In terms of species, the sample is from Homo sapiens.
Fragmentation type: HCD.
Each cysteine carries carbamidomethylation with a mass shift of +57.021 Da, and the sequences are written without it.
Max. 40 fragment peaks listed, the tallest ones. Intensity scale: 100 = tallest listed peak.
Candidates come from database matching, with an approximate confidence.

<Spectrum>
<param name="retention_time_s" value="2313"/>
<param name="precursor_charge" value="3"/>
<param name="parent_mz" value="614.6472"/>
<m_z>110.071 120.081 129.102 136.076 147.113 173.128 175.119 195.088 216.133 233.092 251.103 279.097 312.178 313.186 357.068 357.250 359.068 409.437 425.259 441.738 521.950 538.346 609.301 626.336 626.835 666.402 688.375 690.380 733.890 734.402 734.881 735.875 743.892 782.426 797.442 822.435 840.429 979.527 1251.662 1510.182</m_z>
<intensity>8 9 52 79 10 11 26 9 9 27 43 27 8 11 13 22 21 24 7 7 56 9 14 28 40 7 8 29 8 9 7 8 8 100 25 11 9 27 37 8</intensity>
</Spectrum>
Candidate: YDPSKPQTQMQLIHR
ID confidence: high
Mods: none
Calculated mass: 1840.9254 Da
Precursor error: -3.1 ppm
Cleavages seen: 10 of 14
Source protein: Lariat debranching enzyme (DBR1, Q9UK59)
Annotated peaks: 782.426 is y13^2 | 136.076 is immonium Y | 521.950 is y13^3 | 251.103 is a2 | 626.835 is y10^2 iso1 | 1251.662 is y10 | 690.380 is y11^2 | 626.336 is y10^2 | 279.097 is b2 | 175.119 is y1 | 797.442 is y6 | 313.186 is int(PSK) | 216.133 is int(SK) | 538.346 is y4 | 312.178 is y2 | 733.890 is y12^2 | 110.071 is immonium H | 666.402 is y5 | 425.259 is y3